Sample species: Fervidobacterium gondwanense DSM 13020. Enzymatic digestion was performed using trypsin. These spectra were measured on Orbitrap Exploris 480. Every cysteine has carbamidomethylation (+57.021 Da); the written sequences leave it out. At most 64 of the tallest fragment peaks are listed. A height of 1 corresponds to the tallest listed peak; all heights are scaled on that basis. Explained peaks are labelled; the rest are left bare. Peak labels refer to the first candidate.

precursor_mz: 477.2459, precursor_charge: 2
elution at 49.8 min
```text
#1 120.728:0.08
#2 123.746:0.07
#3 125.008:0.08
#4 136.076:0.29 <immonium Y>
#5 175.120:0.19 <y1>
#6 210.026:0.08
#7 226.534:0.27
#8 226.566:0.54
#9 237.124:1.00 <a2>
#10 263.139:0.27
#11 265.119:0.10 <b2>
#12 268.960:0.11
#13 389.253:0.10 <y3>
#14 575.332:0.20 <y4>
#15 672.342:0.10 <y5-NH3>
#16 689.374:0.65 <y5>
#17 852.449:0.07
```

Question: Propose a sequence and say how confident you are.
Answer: TYNWTLR
Confidence: 99%

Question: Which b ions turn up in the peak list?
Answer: b2.

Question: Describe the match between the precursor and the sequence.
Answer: Calc. m/z 477.2456, error +0.6 ppm.

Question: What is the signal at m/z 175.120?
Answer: The peak at m/z 175.120 comes from y1, that is, the last residue (R), charge 1+.

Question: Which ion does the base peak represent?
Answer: mz=237.124; ion=a2; description=the first 2 residues (TY), charge 1+, minus CO